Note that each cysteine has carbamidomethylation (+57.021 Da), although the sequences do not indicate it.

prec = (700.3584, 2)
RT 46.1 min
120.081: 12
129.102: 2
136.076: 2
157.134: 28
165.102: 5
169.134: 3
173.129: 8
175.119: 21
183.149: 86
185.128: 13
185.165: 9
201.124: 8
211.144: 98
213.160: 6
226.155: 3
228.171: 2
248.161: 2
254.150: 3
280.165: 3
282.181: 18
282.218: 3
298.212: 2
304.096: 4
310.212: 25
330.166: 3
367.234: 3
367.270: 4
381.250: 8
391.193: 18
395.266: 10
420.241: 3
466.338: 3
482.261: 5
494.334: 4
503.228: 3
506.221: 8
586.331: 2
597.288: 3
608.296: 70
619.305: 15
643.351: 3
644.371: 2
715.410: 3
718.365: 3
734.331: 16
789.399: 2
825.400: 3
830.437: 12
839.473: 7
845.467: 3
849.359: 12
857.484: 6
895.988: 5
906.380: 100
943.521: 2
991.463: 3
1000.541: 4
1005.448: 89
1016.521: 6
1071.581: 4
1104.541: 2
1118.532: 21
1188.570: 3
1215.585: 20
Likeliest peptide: ALPLVGDDIDTDR (prob. 99%)
Modified residues: none; Precursor error: +2.3 ppm; Matched intensity: 83%; Bond coverage: 10 of 12; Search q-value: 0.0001; Order taken from the database: A1-L2, T11-D12
Peak labels:
- 175.12: y(1)+
- 391.19: y(3)+
- 506.22: y(4)+
- 619.31: y(5)+
- 734.33: y(6)+
- 849.36: y(7)+
- 906.38: y(8)+
- 1005.45: y(9)+
- 503.23: y(9)++
- 1118.53: y(10)+
- 1215.59: y(11)+
- 608.30: y(11)++
- 185.13: b(2)+
- 282.18: b(3)+
- 395.27: b(4)+
- 494.33: b(5)+
- 157.13: a(2)+
- 367.27: a(4)+
- 466.34: a(5)+
- 183.15: LP-CO internal
- 185.17: LV-CO internal
- 211.14: LP internal
- 213.16: LV internal
- 310.21: PLV internal
- 330.17: IDT internal
- 367.23: PLVG internal
- 482.26: PLVGD internal
- 597.29: PLVGDD internal

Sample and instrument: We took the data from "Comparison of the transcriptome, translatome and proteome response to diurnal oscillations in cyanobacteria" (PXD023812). Origin (species): Synechocystis sp. PCC 6803 substr. GT-I. Bead-beating lysis in 8 M urea/TEAB, DTT/CAA reduction-alkylation, Lys-C then trypsin digestion, C18 Sep-Pak cleanup; nanoLC on 50 cm C18 column, 90 min gradient, Q Exactive HF data-dependent Top 8 acquisition. Recorded for this sample: strain: PCC 6803 substrain GT-I; material: cells; medium: BG-11; setting: turbidostat photobioreactor, artificial day-night light regime, 7% CO2. Digestion was done with trypsin. Recorded with HCD fragmentation (instrument: Q Exactive HF).